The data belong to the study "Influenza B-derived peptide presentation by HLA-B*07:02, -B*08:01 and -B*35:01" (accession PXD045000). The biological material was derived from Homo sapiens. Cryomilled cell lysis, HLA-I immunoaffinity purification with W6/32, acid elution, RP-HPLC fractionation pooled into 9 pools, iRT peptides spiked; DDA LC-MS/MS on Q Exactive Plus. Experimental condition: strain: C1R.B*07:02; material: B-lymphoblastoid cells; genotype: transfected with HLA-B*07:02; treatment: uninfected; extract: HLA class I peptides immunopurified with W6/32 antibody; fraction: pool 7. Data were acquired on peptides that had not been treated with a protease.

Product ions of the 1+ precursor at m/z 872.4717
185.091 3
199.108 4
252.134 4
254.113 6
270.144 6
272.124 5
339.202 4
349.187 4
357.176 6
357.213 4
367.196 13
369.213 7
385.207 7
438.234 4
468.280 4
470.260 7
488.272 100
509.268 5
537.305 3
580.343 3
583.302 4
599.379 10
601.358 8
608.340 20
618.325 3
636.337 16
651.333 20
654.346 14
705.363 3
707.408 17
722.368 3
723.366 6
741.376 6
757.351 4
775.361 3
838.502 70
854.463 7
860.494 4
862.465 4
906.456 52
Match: SPSLPTASL
Estimated confidence: 99%
Mods: none; Formula: C38H65N9O14; Monoisotopic mass: 871.4651 Da; Backbone bonds with an ion: 6 of 8; Protein: ETS domain-containing protein Elk-4 (ELK4, P28324)
Peak annotations: 185.091 (b2) | 199.108 (int PT) | 252.134 (int PTA-H2O) | 270.144 (int PTA) | 272.124 (b3) | 357.176 (int PTAS) | 357.213 (a4) | 367.196 (b4-H2O) | 385.207 (b4) | 470.260 (y5-H2O) | 488.272 (y5) | 583.302 (b6) | 601.358 (y6) | 636.337 (b7-H2O) | 654.346 (b7) | 723.366 (b8-H2O) | 741.376 (b8) | 854.463 (parent-H2O)